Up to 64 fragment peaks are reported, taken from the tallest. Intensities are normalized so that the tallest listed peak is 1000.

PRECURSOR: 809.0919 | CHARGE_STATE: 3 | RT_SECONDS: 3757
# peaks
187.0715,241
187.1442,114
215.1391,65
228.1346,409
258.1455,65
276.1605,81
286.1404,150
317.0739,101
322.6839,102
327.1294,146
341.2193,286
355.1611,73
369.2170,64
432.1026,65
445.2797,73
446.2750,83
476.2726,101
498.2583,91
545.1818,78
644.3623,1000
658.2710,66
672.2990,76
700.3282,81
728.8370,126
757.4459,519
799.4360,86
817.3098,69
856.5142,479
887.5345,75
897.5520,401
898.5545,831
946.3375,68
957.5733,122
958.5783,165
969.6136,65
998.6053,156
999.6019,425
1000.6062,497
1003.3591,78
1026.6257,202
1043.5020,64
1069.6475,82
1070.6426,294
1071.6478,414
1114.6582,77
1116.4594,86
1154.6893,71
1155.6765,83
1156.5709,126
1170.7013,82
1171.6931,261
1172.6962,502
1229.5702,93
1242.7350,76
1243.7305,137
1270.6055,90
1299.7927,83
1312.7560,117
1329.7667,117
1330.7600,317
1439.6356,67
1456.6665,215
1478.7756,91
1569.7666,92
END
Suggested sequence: INLIGEHTDYNQ[Deamidated]GLVLPASIEK - favoured; or INLIGEHTDYN[Deamidated]QGLVLPASIEK - outside chance
Localization is not certain.
Ion assignments under the best match: 228.1346: b2, 258.1455: y2-H2O, 276.1605: y2, 322.6839: y6 2+, 341.2193: b3, 369.2170: LPAS internal, 476.2726: y4, 498.2583: PASIE internal, 644.3623: y6, 700.3282: b12 2+, 728.8370: b13 2+, 757.4459: y7, 856.5142: y8, 969.6136: y9, 1026.6257: y10, 1155.6765: y11, 1156.5709: b10, 1270.6055: b11, 1439.6356: b13-NH3, 1456.6665: b13, 1569.7666: b14

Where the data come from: Species of origin: Maribacter sp. MAR_2009_72. Proteolysis: trypsin. The instrument in this experiment was Q Exactive HF; ions were fragmented by HCD.